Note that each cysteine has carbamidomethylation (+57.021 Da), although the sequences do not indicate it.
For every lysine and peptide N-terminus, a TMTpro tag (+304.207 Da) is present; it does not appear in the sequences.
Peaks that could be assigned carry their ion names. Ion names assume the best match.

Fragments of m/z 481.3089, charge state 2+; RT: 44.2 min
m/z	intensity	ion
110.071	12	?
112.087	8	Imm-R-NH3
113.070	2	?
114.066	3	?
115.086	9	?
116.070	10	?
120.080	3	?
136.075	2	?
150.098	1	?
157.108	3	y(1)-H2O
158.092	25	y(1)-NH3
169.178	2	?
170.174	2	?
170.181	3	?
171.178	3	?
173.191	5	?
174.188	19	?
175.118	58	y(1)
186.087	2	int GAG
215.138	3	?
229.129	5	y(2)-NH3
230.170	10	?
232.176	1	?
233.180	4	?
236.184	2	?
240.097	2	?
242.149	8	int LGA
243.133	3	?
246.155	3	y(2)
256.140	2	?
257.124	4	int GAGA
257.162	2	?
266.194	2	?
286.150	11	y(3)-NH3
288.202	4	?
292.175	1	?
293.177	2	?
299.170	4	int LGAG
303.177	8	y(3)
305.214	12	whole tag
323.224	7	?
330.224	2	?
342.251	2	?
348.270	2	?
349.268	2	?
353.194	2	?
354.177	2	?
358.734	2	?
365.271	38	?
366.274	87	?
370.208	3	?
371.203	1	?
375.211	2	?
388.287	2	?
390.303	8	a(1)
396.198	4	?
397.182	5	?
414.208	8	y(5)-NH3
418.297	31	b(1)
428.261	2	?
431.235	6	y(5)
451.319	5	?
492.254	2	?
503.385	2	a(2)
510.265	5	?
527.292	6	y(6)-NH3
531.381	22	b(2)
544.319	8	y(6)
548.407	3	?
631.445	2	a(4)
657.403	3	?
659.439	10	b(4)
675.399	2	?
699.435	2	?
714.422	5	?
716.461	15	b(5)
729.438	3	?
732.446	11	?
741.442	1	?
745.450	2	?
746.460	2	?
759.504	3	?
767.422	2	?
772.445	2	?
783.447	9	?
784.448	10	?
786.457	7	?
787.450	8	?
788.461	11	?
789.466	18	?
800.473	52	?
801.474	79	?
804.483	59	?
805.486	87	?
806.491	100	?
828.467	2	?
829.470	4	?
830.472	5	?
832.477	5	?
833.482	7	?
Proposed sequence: ILGAGAR
Match probability: 0.95
Modified residues: only the fixed ones; Chemical formula: C36[13C]7H77N11[15N]2O11; Error: -0.9 ppm; Bonds covered: 5 of 6; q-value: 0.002; Source protein: Small ribosomal subunit protein uS2m (MRPS2, Q9Y399); Location: 11-17; Taxon: Homo sapiens; Observed mass: 960.603 Da

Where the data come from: The sample derives from Homo sapiens. Proteolysis was carried out with trypsin. Fragmentation by HCD; spectra measured on Orbitrap Exploris 480.